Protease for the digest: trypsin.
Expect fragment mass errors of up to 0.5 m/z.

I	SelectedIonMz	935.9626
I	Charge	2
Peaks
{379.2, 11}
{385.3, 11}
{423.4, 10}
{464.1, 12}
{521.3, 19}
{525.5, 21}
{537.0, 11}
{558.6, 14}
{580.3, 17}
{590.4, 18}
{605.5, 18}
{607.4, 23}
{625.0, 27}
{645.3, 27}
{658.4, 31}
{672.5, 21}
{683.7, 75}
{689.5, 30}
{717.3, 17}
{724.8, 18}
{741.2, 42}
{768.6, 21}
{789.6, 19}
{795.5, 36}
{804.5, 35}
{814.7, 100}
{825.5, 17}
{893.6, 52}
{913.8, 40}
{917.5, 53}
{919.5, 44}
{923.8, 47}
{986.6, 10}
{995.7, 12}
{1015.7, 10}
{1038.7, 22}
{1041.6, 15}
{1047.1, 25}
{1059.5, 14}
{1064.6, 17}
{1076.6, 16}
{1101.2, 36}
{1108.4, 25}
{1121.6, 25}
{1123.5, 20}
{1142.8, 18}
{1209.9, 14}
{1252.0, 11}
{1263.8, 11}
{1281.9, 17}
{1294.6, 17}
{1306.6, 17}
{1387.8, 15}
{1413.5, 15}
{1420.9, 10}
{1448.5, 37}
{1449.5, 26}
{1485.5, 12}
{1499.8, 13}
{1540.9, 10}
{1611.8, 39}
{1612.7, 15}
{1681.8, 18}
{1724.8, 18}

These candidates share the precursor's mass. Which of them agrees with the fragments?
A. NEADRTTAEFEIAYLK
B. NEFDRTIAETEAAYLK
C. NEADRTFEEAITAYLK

B fits best. Series b and y, matched ions: 8 for A, 16 for B and 7 for C.

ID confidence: 99%
Peak labels: 423.4 = y3; 605.5 = y11(2+); 645.3 = b5-NH3; 683.7 = y12(2+); 689.5 = b12(2+); 741.2 = y13(2+); 795.5 = y7; 814.7 = y14(2+); 995.7 = y9; 1059.5 = b9-NH3; 1076.6 = b9; 1108.4 = y10; 1306.6 = b11; 1448.5 = b13; 1449.5 = b13 isotope; 1611.8 = b14; 1612.7 = b14 isotope; 1724.8 = b15